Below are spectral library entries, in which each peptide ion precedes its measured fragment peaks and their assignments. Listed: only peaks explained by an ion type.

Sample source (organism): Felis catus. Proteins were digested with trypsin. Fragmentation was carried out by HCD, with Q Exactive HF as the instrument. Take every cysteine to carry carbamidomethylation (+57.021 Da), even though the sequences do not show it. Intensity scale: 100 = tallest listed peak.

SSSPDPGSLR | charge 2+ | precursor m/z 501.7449
70.066	57	immonium P
86.097	58	immonium L/I
112.088	4	immonium R-NH3
117.066	4	int. GS-CO
145.061	16	int. GS
147.077	9	a2
155.082	5	int. PG
157.061	18	b2-H2O
157.097	9	int. SP-CO
158.092	7	y1-NH3
167.082	3	int. SP-H2O
175.071	6	b2
175.119	29	y1
185.092	18	int. SP
213.087	22	int. PD
244.093	10	b3-H2O
258.144	6	int. GSL
265.159	21	y5^2
282.109	12	int. SPD-H2O
300.120	7	int. SPD
371.197	8	y7^2
432.255	7	y4
512.286	3	y5-NH3
529.310	100	y5
644.337	6	y6
741.389	6	y7
P(correct): 99%

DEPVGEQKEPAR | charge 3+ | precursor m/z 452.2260
70.066	100	immonium P
72.082	15	immonium V
84.045	22	immonium E-H2O
84.082	11	immonium K-NH3
88.040	12	a1
101.071	10	immonium Q
102.055	23	immonium E
129.103	23	int. VG-CO
157.097	2	int. VG
158.092	2	y1-NH3
159.077	5	int. GE-CO
169.134	64	int. PV-CO
175.119	21	y1
187.071	7	int. GE
197.129	16	int. PV
217.082	62	a2
245.078	16	b2
246.156	2	y2
254.150	7	int. PVG
286.140	2	int. VGE
315.129	5	int. GEQ
326.182	5	y3-NH3
343.209	46	y3
355.701	8	y6-H2O^2
356.195	9	y6-NH3^2
364.704	3	y6^2
370.867	4	y10^3
383.192	5	int. EPVG
449.226	5	y8-NH3^2
454.238	5	y4-H2O
457.740	20	y8^2
472.251	19	y4
498.757	2	y9-NH3^2
507.272	12	y9^2
555.799	7	y10^2
556.303	8	y10^2 13C
600.347	14	y5
728.406	8	y6
914.474	13	y8
P(correct): 99%

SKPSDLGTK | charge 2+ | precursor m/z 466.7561
70.066	12	immonium P
84.081	11	immonium K-NH3
129.102	100	y1-H2O
130.087	2	y1-NH3
147.113	3	y1
198.124	5	b2-H2O
199.108	2	b2-NH3
216.134	10	b2
248.161	1	y2
282.109	1	int. PSD-H2O
300.119	9	int. PSD
305.182	6	y3
359.192	6	y7^2
413.201	2	int. PSDL
418.266	8	y4
470.226	2	int. PSDLG
533.295	2	y5
571.274	1	int. PSDLGT
620.325	4	y6
699.366	3	y7-H2O
717.378	23	y7
P(correct): 99%